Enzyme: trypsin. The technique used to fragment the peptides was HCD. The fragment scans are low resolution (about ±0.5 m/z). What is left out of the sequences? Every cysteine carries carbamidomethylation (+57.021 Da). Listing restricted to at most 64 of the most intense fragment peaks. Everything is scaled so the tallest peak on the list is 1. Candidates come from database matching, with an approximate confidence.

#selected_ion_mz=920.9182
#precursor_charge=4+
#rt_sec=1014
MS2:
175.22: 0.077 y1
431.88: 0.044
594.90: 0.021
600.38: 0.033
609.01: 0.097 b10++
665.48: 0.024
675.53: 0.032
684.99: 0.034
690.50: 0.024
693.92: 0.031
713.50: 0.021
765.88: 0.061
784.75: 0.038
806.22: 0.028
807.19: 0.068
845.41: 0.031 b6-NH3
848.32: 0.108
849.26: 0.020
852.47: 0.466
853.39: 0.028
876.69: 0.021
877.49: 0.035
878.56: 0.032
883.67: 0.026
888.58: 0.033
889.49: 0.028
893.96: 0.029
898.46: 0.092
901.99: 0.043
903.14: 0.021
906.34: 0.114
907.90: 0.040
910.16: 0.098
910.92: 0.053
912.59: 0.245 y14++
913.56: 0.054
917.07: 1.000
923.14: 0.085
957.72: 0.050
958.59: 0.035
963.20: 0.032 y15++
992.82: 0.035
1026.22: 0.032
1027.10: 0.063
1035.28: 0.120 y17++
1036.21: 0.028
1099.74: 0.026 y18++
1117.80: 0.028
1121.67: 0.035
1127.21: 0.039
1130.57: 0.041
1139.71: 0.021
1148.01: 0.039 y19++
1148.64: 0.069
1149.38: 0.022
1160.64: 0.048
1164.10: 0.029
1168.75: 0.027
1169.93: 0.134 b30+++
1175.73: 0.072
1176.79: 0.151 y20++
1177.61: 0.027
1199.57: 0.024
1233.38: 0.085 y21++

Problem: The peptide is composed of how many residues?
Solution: Its length is 31 residues.

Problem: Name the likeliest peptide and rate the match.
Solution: CDNCRRPGAELGPEGSTGHSYNQYSQRYHQR, confident, 99%

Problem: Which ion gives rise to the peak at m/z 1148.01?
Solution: Peak at m/z 1148.01, assigned y19++: the last 19 residues (PEGSTGHSYNQYSQRYHQR), charge 2+.

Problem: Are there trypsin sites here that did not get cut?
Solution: 2, located after R5 and R27.

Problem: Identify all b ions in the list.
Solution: b10 and b30.